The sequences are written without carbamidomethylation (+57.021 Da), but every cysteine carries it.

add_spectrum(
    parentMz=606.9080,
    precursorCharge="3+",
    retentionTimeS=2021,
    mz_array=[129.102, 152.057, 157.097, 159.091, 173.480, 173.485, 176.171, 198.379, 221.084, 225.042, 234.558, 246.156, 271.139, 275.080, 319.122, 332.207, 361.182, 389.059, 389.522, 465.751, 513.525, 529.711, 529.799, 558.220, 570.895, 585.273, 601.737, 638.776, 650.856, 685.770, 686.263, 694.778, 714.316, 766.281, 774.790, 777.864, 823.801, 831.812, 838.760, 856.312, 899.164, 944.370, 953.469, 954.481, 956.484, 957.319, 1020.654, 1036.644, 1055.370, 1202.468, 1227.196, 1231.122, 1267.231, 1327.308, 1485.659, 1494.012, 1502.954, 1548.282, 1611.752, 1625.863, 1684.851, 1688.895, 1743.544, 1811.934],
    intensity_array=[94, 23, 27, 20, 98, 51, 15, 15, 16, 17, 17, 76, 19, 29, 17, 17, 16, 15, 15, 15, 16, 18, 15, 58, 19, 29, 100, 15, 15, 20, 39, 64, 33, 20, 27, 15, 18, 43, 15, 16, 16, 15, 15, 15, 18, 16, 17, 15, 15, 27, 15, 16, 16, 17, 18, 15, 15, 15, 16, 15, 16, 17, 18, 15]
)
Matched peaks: 129.102 (a2) | 157.097 (b2) | 159.091 (imm(W)) | 246.156 (y2) | 271.139 (b3) | 275.080 (internal-NC) | 361.182 (y3) | 529.711 (y9^2) | 558.220 (y10^2) | 585.273 (y5) | 601.737 (y11^2) | 685.770 (y12-18^2) | 694.778 (y12^2) | 714.316 (y6) | 766.281 (y13-17^2) | 774.790 (y13^2) | 831.812 (y14^2) | 944.370 (y8) | 1202.468 (y11)
Likeliest peptide: GVNCWSGNDDESHDAR
Assignment confidence: 0.99
Monoisotopic mass: 1817.7023 Da
Precursor error: -0.1 ppm
Share of listed intensity explained: 46%
Bonds covered: 11 of 15
Neutral mass: 1817.702 Da

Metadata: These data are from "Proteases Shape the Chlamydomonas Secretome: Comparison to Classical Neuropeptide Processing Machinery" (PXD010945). Sample organism: Chlamydomonas reinhardtii. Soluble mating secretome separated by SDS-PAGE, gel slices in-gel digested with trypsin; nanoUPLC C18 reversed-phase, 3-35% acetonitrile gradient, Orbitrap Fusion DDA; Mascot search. Protease for the digest: trypsin. The instrument was Orbitrap Fusion, and the fragmentation method was HCD.